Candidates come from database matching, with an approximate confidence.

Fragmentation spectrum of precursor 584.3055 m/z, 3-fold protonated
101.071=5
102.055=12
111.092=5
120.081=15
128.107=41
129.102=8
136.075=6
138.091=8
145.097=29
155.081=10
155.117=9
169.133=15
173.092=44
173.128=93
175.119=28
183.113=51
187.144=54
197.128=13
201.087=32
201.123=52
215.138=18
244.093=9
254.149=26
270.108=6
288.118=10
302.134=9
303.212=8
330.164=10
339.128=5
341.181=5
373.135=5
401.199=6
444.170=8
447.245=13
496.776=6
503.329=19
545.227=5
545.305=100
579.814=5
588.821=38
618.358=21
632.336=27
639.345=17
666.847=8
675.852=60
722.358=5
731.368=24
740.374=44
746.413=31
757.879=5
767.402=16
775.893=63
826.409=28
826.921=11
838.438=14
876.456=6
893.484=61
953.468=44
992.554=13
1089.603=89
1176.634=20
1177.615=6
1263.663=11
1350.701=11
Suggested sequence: VTAESSSPVFQDSLKR, 0.99
PTMs: none; Chemical formula: C75H123N21O27; Cleavages seen: 14 of 15; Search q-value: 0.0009; From protein: ribose-5-phosphate isomerase (AXG93_4332s1150, A0A176W2D7); Position in protein: 91-106; Observed mass: 1749.895 Da; Specificity: one end was not made by the enzyme
Peak labels:
  101.071 immonium Q
  102.055 immonium E
  120.081 immonium F
  145.097 int(TA-CO)
  155.081 int(TA-H2O)
  169.133 int(PV-CO)
  173.092 int(TA)
  173.128 a2
  175.119 y1
  183.113 b2-H2O
  197.128 int(PV)
  201.087 int(AE)
  201.123 b2
  244.093 int(QD)
  254.149 b3-H2O
  270.108 int(AES-H2O)
  288.118 int(AES)
  302.134 int(TAE)
  303.212 y2
  401.199 b4
  447.245 y7^2
  496.776 y8^2
  503.329 y4
  545.305 y9^2
  579.814 y10-H2O^2
  588.821 y10^2
  618.358 y5
  632.336 y11^2
  666.847 y12-H2O^2
  675.852 y12^2
  731.368 y13-H2O^2
  740.374 y13^2
  746.413 y6
  775.893 y14^2
  826.409 y15^2
  876.456 y7-NH3
  893.484 y7
  992.554 y8
  1089.603 y9
  1176.634 y10
  1263.663 y11
  1350.701 y12

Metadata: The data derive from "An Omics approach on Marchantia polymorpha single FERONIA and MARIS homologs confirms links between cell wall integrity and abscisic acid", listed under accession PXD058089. The sample analysed here came from Marchantia polymorpha. Experimental condition: run type: fraction series; material: thallus with rhizoids; pooled conditions: Tak-1, Tak-2, Mpfer-1, Mpmri-1; extract: strong cation exchange fractionation; fraction: SCX fraction 7. Protein digestion was performed with trypsin. Acquisition details: instrument Q Exactive Plus, fragmentation HCD.